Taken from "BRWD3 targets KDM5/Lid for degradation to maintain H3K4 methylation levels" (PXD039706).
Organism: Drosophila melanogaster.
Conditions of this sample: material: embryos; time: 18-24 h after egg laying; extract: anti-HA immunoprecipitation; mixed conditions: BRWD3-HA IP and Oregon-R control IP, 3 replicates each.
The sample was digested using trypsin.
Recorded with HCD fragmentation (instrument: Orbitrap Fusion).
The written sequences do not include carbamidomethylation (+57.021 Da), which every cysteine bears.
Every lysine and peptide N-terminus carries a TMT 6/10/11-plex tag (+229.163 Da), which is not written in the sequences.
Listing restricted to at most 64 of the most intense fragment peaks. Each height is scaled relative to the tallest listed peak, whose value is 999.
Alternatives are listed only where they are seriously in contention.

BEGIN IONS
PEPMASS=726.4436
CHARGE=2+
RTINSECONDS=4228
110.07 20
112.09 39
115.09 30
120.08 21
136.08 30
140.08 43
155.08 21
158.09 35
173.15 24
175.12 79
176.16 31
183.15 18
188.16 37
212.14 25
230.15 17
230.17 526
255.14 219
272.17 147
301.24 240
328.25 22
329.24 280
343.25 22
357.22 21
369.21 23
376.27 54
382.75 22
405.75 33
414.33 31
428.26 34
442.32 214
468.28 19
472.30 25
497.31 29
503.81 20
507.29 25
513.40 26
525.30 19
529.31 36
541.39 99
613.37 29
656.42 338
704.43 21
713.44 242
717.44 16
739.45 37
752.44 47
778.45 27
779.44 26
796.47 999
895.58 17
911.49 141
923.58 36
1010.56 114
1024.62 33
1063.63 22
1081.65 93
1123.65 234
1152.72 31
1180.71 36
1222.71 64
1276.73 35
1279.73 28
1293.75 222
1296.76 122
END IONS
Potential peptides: {"VLVDGPLTGVPR": "99%"}
Chemical formula: C63[13C]4H115N16[15N]O18
Mass error: +1.1 ppm
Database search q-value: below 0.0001
Observed mass: 1450.873 Da
Fragment matches: y8 (796.47), intact tag (230.17), b4 (656.42), b1 (329.24), b5 (713.44), a1 (301.24), y11 (1123.65), y2-NH3 (255.14), b2 (442.32), y2 (272.17), y9 (911.49), y10 (1010.56), b3 (541.39), b9 (1081.65), y1 (175.12), imm(R-NH3) (112.09), y7 (739.45), b7 (923.58), y5 (529.31), b10 (1180.71), y1-NH3 (158.09), y4 (428.26), b8 (1024.62), a10 (1152.72), a2 (414.33), y8-H2O (778.45), a3 (513.40), y8-NH3 (779.44), int. GPLT (369.21), b9-H2O (1063.63), int. GP (155.08), int. PLTGV (468.28), a7 (895.58), precursor-H2O²⁺ (717.44)